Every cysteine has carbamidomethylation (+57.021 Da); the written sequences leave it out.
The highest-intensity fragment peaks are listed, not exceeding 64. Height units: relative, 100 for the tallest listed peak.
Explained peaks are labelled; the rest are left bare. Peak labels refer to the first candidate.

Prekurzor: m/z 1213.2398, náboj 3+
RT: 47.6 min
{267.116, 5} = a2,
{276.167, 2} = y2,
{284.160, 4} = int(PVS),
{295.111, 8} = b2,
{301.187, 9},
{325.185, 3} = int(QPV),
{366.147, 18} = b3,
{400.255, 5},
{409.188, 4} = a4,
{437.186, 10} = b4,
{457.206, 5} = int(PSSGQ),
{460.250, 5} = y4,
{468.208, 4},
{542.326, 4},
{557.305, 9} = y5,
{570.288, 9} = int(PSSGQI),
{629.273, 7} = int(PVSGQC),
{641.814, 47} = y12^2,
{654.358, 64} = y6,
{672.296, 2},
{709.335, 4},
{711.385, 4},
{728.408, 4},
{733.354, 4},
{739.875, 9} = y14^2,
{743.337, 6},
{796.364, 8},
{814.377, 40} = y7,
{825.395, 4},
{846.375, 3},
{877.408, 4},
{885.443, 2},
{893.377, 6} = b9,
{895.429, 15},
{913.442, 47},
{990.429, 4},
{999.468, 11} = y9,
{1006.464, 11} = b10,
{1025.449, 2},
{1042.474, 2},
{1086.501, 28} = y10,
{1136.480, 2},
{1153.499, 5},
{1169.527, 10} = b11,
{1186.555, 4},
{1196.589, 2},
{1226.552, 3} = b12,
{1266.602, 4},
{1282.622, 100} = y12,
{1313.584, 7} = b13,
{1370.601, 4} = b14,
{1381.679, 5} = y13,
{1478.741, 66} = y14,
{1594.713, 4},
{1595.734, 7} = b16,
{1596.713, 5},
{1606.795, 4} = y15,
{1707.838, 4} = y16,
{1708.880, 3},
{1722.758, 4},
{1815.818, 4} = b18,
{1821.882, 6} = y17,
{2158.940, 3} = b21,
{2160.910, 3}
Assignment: YMAAPSSGQIYGSGPQGYNTQPVPVSGQCPPPSTR via the M+1 peak, probable, 90%
Formula: C157H238N44O52S2
Explained intensity: 75%
Bonds covered: 23 of 34
Precursor neutral mass: 3636.698 Da (M+1 peak)
Order not fixed by the main ion series: Y1-M2, P5-Q9, P15-Q16, G17-Y18, P24-V25, G27-Q28, P32-S33, T34-R35

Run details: The biological source of the sample is Homo sapiens. Experimental condition: strain: HCA2-hTert; material: primary fibroblasts; genotype: ATG5 knockout; treatment: heavy SILAC labeling (13C6 Arg, 13C6 Lys); time: 4 days of labeling; medium: SILAC MEM with 15% dialyzed FBS; setting: confluent quiescent culture; fraction: 5. Which fragmentation method? HCD.